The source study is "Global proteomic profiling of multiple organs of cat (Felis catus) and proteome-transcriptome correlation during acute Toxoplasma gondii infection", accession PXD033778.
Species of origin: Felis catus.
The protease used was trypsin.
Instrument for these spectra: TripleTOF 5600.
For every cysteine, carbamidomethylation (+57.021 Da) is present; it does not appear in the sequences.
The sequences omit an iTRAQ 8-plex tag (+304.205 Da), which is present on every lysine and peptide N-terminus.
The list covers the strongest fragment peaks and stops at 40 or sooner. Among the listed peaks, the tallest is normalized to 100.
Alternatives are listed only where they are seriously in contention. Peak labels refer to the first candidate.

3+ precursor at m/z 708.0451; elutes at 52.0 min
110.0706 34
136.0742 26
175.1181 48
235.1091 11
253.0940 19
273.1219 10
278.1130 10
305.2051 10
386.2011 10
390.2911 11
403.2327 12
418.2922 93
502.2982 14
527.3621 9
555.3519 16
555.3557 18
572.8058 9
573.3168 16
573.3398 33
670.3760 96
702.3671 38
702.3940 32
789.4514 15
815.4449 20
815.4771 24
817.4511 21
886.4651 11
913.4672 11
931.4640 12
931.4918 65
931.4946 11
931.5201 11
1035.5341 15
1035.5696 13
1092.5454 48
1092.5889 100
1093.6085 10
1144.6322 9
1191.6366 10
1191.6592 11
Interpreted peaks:
y1: 175.1181
y3: 403.2327
y4: 502.2982
y5: 573.3398
y6: 702.3671
y7: 815.4771
y9: 1035.5341
y10: 1092.5889
y11: 1191.6366
b1: 418.2922
b2: 555.3557
b3: 670.3760
b4: 817.4511
b5: 931.4946
b8(2+): 572.8058
y2-NH3: 273.1219
y3-NH3: 386.2011
b5-H2O: 913.4672
a2: 527.3621
a4: 789.4514
int HD: 253.0940
int GGY: 278.1130
immonium H: 110.0706
immonium Y: 136.0742
Potential peptides:
1. LHDFNVGGYIEAVLDR | 0.99
Molecular formula: C89[13C]7H148N25[15N]O28
Monoisotopic mass: 2121.1162 Da
Error: -1.3 ppm
Intensity explained: 69%
Bonds covered: 14 of 15
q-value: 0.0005
Protein: Alpha-1,4 glucan phosphorylase (PYGL, A0ABI7VWS2)
Residues: 285-300
Species: Felis catus
Stretches of unproven order: L14-D15